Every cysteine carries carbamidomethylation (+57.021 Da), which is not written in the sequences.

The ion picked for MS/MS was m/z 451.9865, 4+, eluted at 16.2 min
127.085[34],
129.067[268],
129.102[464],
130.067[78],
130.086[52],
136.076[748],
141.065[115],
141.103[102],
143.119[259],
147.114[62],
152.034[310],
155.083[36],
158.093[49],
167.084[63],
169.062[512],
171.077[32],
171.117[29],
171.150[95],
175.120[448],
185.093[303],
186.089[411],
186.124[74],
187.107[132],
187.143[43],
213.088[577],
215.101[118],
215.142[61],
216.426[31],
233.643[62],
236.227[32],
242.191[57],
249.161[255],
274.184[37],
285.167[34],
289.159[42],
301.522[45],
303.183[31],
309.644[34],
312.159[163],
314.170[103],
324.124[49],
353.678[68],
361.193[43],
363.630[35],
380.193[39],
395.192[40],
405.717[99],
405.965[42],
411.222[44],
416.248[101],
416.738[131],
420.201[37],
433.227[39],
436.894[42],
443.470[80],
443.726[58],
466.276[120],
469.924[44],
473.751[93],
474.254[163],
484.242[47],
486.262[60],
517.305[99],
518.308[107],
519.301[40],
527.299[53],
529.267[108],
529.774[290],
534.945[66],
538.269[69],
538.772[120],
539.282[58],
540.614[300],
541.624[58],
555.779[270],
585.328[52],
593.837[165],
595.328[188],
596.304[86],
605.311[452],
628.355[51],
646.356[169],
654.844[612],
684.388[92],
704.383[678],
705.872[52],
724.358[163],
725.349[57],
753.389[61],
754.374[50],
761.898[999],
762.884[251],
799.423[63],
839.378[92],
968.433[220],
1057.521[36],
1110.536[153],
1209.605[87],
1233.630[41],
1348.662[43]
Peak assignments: 175.120 y1 | 466.276 y3 | 233.643 y3++ | 595.328 y4 | 724.358 y5 | 839.378 y6 | 420.201 y6++ | 968.433 y7 | 1110.536 y8 | 555.779 y8++ | 1209.605 y9 | 605.311 y9++ | 654.844 y10++ | 436.894 y10+++ | 704.383 y11++ | 469.924 y11+++ | 761.898 y12++ | 540.614 y13+++ | 186.089 b2 | 596.304 b6 | 289.159 y4-H2O++ | 353.678 y5-H2O++ | 753.389 y12-NH3++ | 169.062 b2-NH3 | 158.093 a2 | 185.093 int(PD-CO) | 213.088 int(PD) | 314.170 int(DVV) | 411.222 int(PDVV) | 136.076 Y immonium
Top hit: GQPDVVVK[+14.0157]EDEEYKR
Certainty: good
Mods: methylation on K8; Monoisotopic mass: 1803.9003 Da; Intensity explained: 55%; Bonds covered: 12 of 14; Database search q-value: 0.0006; Protein match: Acetyl-CoA acetyltransferase, mitochondrial (ACAT1, P24752); Taxon: Homo sapiens; Measured neutral mass: 1803.917 Da

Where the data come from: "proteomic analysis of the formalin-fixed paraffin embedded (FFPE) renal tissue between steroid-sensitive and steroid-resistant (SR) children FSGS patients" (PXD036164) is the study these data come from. Organism of origin: Homo sapiens. Conditions of this sample: material: kidney biopsy, formalin-fixed paraffin-embedded; clinical group: focal segmental glomerulosclerosis (children). Enzyme used for proteolysis: trypsin. The fragmentation method was HCD, and the measurements were made on Q Exactive HF.